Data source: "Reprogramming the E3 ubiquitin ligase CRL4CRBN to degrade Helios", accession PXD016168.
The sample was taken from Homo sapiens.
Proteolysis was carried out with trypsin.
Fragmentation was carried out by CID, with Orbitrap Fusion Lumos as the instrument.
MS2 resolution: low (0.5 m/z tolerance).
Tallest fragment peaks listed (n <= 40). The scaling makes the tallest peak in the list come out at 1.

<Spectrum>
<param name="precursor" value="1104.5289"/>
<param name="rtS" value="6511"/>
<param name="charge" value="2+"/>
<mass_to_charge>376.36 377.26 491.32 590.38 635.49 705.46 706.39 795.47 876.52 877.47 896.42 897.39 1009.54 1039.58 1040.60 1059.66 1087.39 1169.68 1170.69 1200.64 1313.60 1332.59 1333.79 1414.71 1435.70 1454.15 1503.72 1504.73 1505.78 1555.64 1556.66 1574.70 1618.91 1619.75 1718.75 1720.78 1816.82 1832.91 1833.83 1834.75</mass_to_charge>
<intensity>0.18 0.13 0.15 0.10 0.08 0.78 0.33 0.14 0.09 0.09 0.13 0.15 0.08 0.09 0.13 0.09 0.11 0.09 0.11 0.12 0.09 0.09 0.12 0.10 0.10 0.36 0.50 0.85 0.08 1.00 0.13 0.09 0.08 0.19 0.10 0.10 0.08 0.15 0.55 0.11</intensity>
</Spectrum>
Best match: [+229.1629]-FNVDGNYC[+57.0215]LTC[+57.0215]GSDK[+229.1629] (confident, 99%)
Modified residues: a TMT 6/10/11-plex tag on the N-terminus, carbamidomethylation on C8, carbamidomethylation on C11 and a TMT 6/10/11-plex tag on K15
Formula: C88[13C]8H148N22[15N]2O31S2
Calculated mass: 2207.0393 Da
Share of listed intensity explained: 52%
Bonds covered: 10 of 14
Protein's organism: Homo sapiens
Order not shown by the fragments: N2-V3, G5-N6, G12-D14
Fragment assignments: 376.36 = y1; 635.49 = y4; 795.47 = y5; 896.42 = y6; 1009.54 = y7; 1169.68 = y8; 1332.59 = y9; 1503.72 = y11; 1618.91 = y12; 377.26 = b1; 590.38 = b3; 705.46 = b4; 876.52 = b6; 1039.58 = b7; 1832.91 = b14; 1555.64 = b11-H2O; 491.32 = b2 or y2; 706.39 = b4 isotope